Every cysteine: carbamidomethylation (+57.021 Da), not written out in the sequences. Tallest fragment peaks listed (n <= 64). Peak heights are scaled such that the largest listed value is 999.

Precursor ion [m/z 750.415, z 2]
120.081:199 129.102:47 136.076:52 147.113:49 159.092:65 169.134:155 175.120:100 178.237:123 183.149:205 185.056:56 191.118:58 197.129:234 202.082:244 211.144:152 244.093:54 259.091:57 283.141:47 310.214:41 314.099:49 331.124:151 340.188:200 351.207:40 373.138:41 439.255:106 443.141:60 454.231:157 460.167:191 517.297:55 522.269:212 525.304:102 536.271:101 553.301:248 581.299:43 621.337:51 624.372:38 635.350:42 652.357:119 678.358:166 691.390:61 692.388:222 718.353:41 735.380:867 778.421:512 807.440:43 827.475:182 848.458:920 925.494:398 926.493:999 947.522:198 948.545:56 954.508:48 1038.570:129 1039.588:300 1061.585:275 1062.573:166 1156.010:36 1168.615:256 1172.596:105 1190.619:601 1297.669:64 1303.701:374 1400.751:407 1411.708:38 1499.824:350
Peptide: VPLENVLGGVGNGFK (99%)
Modifications: none
Molecular formula: C68H110N18O20
Cleavages seen: 12 of 14
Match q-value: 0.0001
Species: Trichoplusia ni
Measured neutral mass: 1498.815 Da
Assigned peaks: {"848.458": "y9", "735.380": "y8", "1190.619": "y12", "1400.751": "y14", "1303.701": "y13", "1499.824": "p", "1061.585": "y11", "553.301": "b5", "197.129": "b2", "522.269": "y5", "183.149": "internal PL-CO", "340.188": "internal PLE", "120.081": "Imm-F", "947.522": "y10", "678.358": "y7", "454.231": "internal PLEN", "169.134": "a2", "211.144": "internal PL", "439.255": "b4", "1172.596": "y12-H2O", "525.304": "a5", "536.271": "b5-NH3", "244.093": "internal EN", "621.337": "y6", "147.113": "y1", "129.102": "y1-H2O", "635.350": "b6-NH3", "718.353": "y8-NH3", "310.214": "b3", "351.207": "y3"}

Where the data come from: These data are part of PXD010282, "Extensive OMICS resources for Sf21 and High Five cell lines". Species listed for the study: Spodoptera frugiperda and Trichoplusia ni. Sample conditions: strain: High Five; material: cells; extract: tryptic peptides, high pH reversed-phase prefractionated; method: MaxQuant Andromeda peak list, HCD FTMS. The protein sample was treated with trypsin for digestion. Peaks come from MaxQuant's processed lists, in which most multiply charged fragments are given as 1+.